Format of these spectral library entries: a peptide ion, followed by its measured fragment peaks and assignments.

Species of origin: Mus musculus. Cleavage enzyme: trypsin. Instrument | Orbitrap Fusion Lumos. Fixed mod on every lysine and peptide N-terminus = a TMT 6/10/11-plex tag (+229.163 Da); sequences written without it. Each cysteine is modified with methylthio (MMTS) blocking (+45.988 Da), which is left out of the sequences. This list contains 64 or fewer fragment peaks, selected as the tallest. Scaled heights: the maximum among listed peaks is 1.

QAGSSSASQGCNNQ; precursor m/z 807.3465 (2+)
147.076/0.16 y1;
178.326/0.34;
179.031/0.08;
202.082/0.07;
212.066/0.07;
216.098/0.10 SQ internal;
226.082/0.11;
227.066/0.10;
229.093/0.10 NN internal;
230.077/0.08;
230.170/0.36 tag ion;
244.092/0.19 y2-NH3;
247.196/0.09;
261.119/0.22 y2;
264.047/0.08 CN internal;
323.098/0.11;
330.234/0.12 a1;
341.109/0.16;
356.185/0.11;
358.135/0.13 y3-NH3;
358.228/0.46 b1;
361.063/0.10;
365.190/0.13;
375.162/0.10 y3;
379.074/0.10;
400.708/0.15;
418.085/0.11;
429.266/0.33 b2;
435.111/0.10 GCNN internal;
436.095/0.16;
452.737/0.11;
486.287/0.28 b3;
529.117/0.17;
530.101/0.07;
536.765/0.10;
545.324/0.11 a4;
545.770/0.27;
546.143/0.08;
547.127/0.20;
564.154/0.15 y5-NH3;
573.319/0.46 b4;
632.357/0.15 a5;
642.340/0.17 b5-H2O;
660.351/0.45 b5;
719.388/0.26 a6;
729.372/0.41 b6-H2O;
747.383/0.98 b6;
758.366/0.10;
758.858/0.27;
790.425/0.34 a7;
800.409/0.34 b7-H2O;
818.420/1.00 b7;
877.457/0.21 a8;
887.441/0.26 b8-H2O;
904.466/0.07;
905.452/0.71 b8;
922.478/0.23;
1005.516/0.21 a9;
1015.500/0.25 b9-H2O;
1033.510/0.63 b9;
1090.532/0.33 b10;
1211.532/0.12 a11;
1239.529/0.13 b11;
1353.571/0.11 b12
Posterior probability: 99%

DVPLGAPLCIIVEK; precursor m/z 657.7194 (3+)
110.071/0.02;
120.081/0.07;
122.009/0.02;
178.325/0.15;
183.149/0.14 PL-CO internal;
185.165/0.03;
199.180/0.02 II-CO internal;
211.144/0.13 PL internal;
213.087/0.02;
227.175/0.02 II internal;
230.170/0.18 tag ion;
235.093/0.03;
244.093/0.02;
271.162/0.02;
280.165/0.10;
327.705/0.02;
345.197/0.05 b1;
356.215/0.11;
360.141/0.17 PLC internal;
376.275/0.36 y1;
391.734/0.12;
416.270/0.03 a2;
440.260/0.24;
444.265/0.16 b2;
445.230/0.03;
447.312/0.04;
473.225/0.02 PLCI internal;
473.328/0.02;
487.308/0.05 y2-H2O;
489.360/0.02;
496.802/0.10;
505.318/0.47 y2;
515.303/0.02;
541.317/0.02 b3;
544.372/0.04;
558.311/0.02;
560.324/0.38;
571.301/0.03;
584.368/0.03;
604.386/0.62 y3;
615.331/0.02;
639.438/0.02;
645.324/0.02;
654.402/0.07 b4;
663.333/0.02;
710.421/0.02;
711.423/0.29 b5;
717.470/0.37 y4;
754.466/0.10 a6;
776.415/0.03;
781.457/0.04;
782.460/1.00 b6;
830.554/0.07 y5;
893.980/0.03;
964.596/0.02 a8;
979.551/0.11 y6;
992.596/0.10 b8;
1061.619/0.04;
1092.633/0.02 y7;
1113.599/0.03 a9;
1141.593/0.18 b9;
1148.544/0.03;
1189.685/0.02 y8;
1254.676/0.04 b10
Posterior probability: 99%

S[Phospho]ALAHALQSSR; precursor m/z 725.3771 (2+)
110.071/0.02 imm H;
173.150/0.05;
175.119/0.04 y1;
175.156/0.04;
176.160/0.06;
178.322/0.09;
188.160/0.02;
230.170/0.20 tag ion;
248.181/0.03;
299.192/0.04;
317.202/0.02;
370.229/0.03 b2-H3PO4;
376.276/0.07;
381.727/0.02 b6-H3PO4^2;
397.169/0.04 b1;
410.028/0.02;
430.715/0.02 b6^2;
473.328/0.02;
477.241/0.01 y4;
483.313/0.02 b3-H3PO4;
523.344/0.02;
553.294/0.02 a3;
554.350/0.02 b4-H3PO4;
572.360/0.03;
581.290/0.02 b3;
587.325/0.02;
588.810/0.02;
590.324/0.02 y5;
594.830/0.02;
659.903/0.02;
661.364/0.04 y6;
667.381/0.06;
671.844/0.04;
672.345/0.05;
676.386/1.00 precursor-H3PO4^2;
685.391/0.62;
686.711/0.02;
691.409/0.02 b5-H3PO4;
692.713/0.10;
693.044/0.05;
702.871/0.02;
707.861/0.03;
716.371/0.02 precursor-H2O^2;
716.867/0.40 precursor-NH3^2;
733.392/0.03;
762.446/0.02 b6-H3PO4;
798.422/0.07 y7;
869.458/0.07 y8;
910.391/0.01;
982.542/0.04 y9;
992.526/0.02;
1053.578/0.05 y10;
1057.459/0.02;
1122.601/0.06;
1176.612/0.08;
1179.621/0.05;
1193.636/0.04;
1194.636/0.08;
1196.645/0.04;
1211.648/0.02;
1212.649/0.02;
1274.602/0.02;
1275.599/0.02;
1276.604/0.02
Posterior probability: 99%

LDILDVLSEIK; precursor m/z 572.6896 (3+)
102.055/0.01 imm E;
178.324/0.03;
183.113/0.02 LS-H2O internal;
187.108/0.02;
189.087/0.03 SE-CO internal;
189.112/0.01;
197.128/0.02;
201.123/0.01 LS internal;
217.082/0.04 SE internal;
229.118/0.03 DI internal;
230.170/0.07 tag ion;
282.181/0.01;
312.155/0.01;
342.728/0.02;
343.254/0.02 b1;
376.276/0.36 y1;
400.242/0.01;
449.776/0.01;
458.281/0.12 b2;
459.240/0.03;
489.360/0.35 y2;
543.370/0.01 a3;
600.391/0.03 y3-H2O;
618.402/0.14 y3;
684.449/0.09 b4;
687.424/0.03 y4-H2O;
705.434/0.40 y4;
715.418/0.01;
798.473/0.03;
799.475/1.00 b5;
818.518/0.06 y5;
870.548/0.03 a6;
898.543/0.34 b6;
1011.627/0.04 b7;
1080.648/0.04 b8-H2O
Posterior probability: 99%

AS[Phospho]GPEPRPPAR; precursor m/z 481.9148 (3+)
110.071/0.03;
158.092/0.03 y1-NH3;
175.119/0.21 y1;
178.326/0.11;
185.103/0.03;
212.139/0.02;
230.170/0.22 tag ion;
237.134/0.06;
247.196/0.02;
248.180/0.04;
254.161/0.11 PR internal;
273.212/0.05 a1;
301.058/0.02;
301.207/0.04 b1;
309.808/0.03;
338.697/0.09 y6-NH3^2;
343.208/0.03 y3;
347.211/1.00 y6^2;
363.789/0.02;
365.772/0.03;
367.270/0.10;
370.228/0.11 b2-H3PO4;
376.275/0.07;
382.787/0.03;
397.182/0.06;
397.796/0.03;
407.817/0.03;
423.235/0.03 y4-NH3;
425.736/0.03;
425.827/0.08;
427.250/0.29 b3-H3PO4;
440.261/0.39 y4;
443.252/0.06;
443.791/0.02;
443.838/0.04;
445.261/0.07;
448.923/0.03;
449.256/0.72 precursor-H3PO4^3;
451.770/0.04;
453.753/0.08 b7-H3PO4^2;
455.259/0.25;
463.806/0.06;
473.290/0.03;
488.770/0.07 y9^2;
491.308/0.04;
495.287/0.02;
519.302/0.06 PRPPA internal;
523.279/0.02 y10-H3PO4^2;
537.314/0.05;
572.326/0.08;
581.331/0.05;
586.323/0.05 b10-H3PO4^2;
594.318/0.07;
594.817/0.10;
596.322/0.09;
625.350/0.14;
627.857/0.04;
643.360/0.03;
653.345/0.38 b5-H3PO4;
671.356/0.11;
676.389/0.22 y6-NH3;
723.328/0.04 a5;
751.323/0.02 b5;
806.479/0.03
Posterior probability: 99%